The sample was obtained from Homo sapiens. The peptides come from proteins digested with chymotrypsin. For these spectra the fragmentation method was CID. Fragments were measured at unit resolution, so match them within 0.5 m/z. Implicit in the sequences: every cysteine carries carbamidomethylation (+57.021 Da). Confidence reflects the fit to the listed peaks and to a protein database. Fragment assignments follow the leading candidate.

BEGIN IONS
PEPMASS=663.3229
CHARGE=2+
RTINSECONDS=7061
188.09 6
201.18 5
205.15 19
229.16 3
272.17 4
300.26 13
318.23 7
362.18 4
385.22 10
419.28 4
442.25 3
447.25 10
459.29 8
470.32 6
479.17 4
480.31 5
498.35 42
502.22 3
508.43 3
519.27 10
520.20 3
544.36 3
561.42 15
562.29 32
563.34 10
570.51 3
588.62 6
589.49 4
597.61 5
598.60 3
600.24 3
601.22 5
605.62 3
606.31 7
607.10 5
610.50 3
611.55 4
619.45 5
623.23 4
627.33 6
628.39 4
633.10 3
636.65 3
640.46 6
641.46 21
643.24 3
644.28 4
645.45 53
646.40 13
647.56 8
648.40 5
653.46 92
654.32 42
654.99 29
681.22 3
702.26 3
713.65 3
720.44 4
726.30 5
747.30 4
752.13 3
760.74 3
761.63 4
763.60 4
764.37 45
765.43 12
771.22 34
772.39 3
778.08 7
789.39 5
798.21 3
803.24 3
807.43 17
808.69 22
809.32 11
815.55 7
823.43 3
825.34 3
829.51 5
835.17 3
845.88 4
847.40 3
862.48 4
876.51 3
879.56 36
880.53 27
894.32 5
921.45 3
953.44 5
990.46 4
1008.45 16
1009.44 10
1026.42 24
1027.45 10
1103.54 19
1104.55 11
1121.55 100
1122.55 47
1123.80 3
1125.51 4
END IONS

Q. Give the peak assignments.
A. y1 +W 205.15; y2 +L 318.23; y4 +SN 519.27; y5 +S 606.31; y7 +TG 764.37; y8 +D 879.56; y9 +F 1026.42; y10 +V 1125.51; b2 +TV 201.18; b3 +V 300.26; b4 +F 447.25; b5 +D 562.29; b7 +TG 720.44; b8 +S 807.43; b10 +SN 1008.45; b11 +L 1121.55; y4-NH3 502.22; y7-NH3 747.30; b5-H2O 544.36; b7-H2O 702.26; b8-H2O 789.39; b9-H2O 876.51; b10-H2O 990.46; b11-H2O 1103.54; a3 272.17; a4 419.28; y4 iso1 520.20; b5 iso1 563.34; y7 iso1 765.43; y9 iso1 1027.45; b11 iso1 1122.55

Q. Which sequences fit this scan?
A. TVVFDTGSSNLW (98%)

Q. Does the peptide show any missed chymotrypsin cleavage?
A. 2 skipped, after F4 and L11.

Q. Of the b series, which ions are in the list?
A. b2, b3, b4, b5, b7, b8, b10 and b11.